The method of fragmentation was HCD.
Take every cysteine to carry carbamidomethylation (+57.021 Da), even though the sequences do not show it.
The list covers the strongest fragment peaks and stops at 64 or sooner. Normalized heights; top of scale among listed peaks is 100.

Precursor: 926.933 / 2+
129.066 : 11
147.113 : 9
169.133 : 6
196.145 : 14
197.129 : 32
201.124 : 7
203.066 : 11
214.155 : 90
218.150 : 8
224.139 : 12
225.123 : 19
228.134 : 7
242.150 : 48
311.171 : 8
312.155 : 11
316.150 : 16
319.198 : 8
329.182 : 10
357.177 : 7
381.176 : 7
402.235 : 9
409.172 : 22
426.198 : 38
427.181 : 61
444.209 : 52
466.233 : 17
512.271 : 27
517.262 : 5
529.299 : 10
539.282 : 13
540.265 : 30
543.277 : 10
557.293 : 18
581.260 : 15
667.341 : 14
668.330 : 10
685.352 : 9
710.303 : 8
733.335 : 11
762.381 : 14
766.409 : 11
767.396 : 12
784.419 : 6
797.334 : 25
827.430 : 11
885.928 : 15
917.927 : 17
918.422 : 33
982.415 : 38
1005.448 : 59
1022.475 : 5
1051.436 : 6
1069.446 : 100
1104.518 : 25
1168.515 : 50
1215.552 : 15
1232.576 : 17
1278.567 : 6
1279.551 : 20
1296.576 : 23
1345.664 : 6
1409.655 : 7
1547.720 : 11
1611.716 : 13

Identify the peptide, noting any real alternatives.
QISDIQVSGQSEDM[+15.9949]TAK
Chance of being right: 0.99

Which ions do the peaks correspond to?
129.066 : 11 n/a
147.113 : 9 y1
169.133 : 6 n/a
196.145 : 14 n/a
197.129 : 32 n/a
201.124 : 7 y2-NH3
203.066 : 11 internal-SD
214.155 : 90 a2
218.150 : 8 y2
224.139 : 12 b2-H2O
225.123 : 19 b2-NH3
228.134 : 7 internal-QV
242.150 : 48 b2
311.171 : 8 b3-H2O
312.155 : 11 b3-NH3
316.150 : 16 internal-ISD
319.198 : 8 y3
329.182 : 10 b3
357.177 : 7 internal-DIQ
381.176 : 7 n/a
402.235 : 9 y4-CH4SO
409.172 : 22 n/a
426.198 : 38 b4-H2O
427.181 : 61 b4-NH3
444.209 : 52 b4
466.233 : 17 y4
512.271 : 27 n/a
517.262 : 5 y5-CH4SO
529.299 : 10 a5
539.282 : 13 b5-H2O
540.265 : 30 b5-NH3
543.277 : 10 n/a
557.293 : 18 b5
581.260 : 15 y5
667.341 : 14 b6-H2O
668.330 : 10 b6-NH3
685.352 : 9 b6
710.303 : 8 y6
733.335 : 11 y7-CH4SO
762.381 : 14 n/a
766.409 : 11 b7-H2O
767.396 : 12 b7-NH3
784.419 : 6 b7
797.334 : 25 y7
827.430 : 11 n/a
885.928 : 15 n/a
917.927 : 17 parent-H2O^2
918.422 : 33 parent-NH3^2
982.415 : 38 y9
1005.448 : 59 y10-CH4SO
1022.475 : 5 n/a
1051.436 : 6 y10-H2O
1069.446 : 100 y10
1104.518 : 25 y11-CH4SO
1168.515 : 50 y11
1215.552 : 15 n/a
1232.576 : 17 y12-CH4SO
1278.567 : 6 y12-H2O
1279.551 : 20 y12-NH3
1296.576 : 23 y12
1345.664 : 6 y13-CH4SO
1409.655 : 7 y13
1547.720 : 11 y15-CH4SO
1611.716 : 13 y15

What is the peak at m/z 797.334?
The annotation at m/z 797.334 is y7, which stands for the last 7 residues (SEDMTAK), charge 1+.